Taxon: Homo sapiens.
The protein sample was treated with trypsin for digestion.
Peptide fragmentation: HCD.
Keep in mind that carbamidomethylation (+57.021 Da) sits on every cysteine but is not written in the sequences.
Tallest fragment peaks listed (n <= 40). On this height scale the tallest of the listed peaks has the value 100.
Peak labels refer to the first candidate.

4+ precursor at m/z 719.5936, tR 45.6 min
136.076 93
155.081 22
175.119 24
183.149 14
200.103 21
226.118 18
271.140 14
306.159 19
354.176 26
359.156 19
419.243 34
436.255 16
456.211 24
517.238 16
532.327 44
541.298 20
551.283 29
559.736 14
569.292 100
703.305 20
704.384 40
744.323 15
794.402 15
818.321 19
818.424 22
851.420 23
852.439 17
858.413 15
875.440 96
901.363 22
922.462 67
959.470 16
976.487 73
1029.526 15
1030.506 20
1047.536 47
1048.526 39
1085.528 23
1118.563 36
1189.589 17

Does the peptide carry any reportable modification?
The answer is no.

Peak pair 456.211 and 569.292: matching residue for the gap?
A gap of 113.081 fits leucine or isoleucine (L/I), residue mass 113.084.

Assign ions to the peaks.
136.076 → imm. Y
155.081 → PG internal
175.119 → y1
200.103 → AGA internal
226.118 → PGA internal
271.140 → AGAA internal
306.159 → y2
354.176 → PGAGA internal
359.156 → b4
419.243 → y3
436.255 → PIPGA internal
456.211 → b5
517.238 → PGAGAY internal
532.327 → y4
541.298 → a6
551.283 → b6-H2O
569.292 → b6
704.384 → y6
794.402 → b9
818.424 → y7
851.420 → b10
858.413 → y8-NH3
875.440 → y8
922.462 → b11
959.470 → y9-NH3
976.487 → y9
1029.526 → y10-H2O
1030.506 → y10-NH3
1047.536 → y10
1085.528 → b12
1118.563 → y11
1189.589 → y12

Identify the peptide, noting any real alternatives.
VGDSPIPGAGAYADDTAGAAAATGNGDILMR - 99%